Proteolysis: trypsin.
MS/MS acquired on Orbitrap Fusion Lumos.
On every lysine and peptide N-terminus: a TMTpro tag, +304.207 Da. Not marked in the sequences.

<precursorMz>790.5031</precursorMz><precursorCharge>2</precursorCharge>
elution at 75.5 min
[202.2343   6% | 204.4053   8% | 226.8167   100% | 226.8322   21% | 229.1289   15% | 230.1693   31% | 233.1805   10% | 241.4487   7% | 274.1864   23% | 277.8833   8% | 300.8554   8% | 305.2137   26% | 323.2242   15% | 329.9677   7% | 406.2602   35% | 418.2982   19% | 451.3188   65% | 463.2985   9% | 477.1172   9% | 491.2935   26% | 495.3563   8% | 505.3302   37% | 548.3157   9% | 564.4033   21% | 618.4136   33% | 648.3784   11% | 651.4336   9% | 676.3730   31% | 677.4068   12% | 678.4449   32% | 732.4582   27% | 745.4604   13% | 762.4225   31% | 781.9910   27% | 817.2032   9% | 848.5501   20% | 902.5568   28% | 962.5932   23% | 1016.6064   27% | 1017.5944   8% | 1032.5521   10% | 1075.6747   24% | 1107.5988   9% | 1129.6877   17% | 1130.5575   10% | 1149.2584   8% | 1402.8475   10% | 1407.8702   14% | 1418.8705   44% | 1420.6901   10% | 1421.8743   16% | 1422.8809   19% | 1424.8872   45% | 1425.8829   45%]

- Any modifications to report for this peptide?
  No.

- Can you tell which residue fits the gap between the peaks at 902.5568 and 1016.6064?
  The separation is 114.0496, consistent with asparagine (N) at residue mass 114.0429.

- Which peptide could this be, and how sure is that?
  {"TVLNGLNLK": "99%"}

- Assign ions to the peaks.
  305.2137: whole tag; 406.2602: b1; 451.3188: y1; 505.3302: b2; 564.4033: y2; 618.4136: b3; 678.4449: y3; 732.4582: b4; 781.9910: precursor-NH3 2+; 848.5501: y5; 902.5568: b6; 962.5932: y6; 1016.6064: b7; 1075.6747: y7; 1129.6877: b8

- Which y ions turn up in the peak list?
  y1, y2, y3, y5, y6 and y7.

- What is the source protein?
  ABC-type organic solvent resistance transport system ATP-binding protein (Bd3806, Q6MGW3), residues 15 to 23.

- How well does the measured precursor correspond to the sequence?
  Referenced to the computed m/z of 790.5050, the error is -2.4 ppm.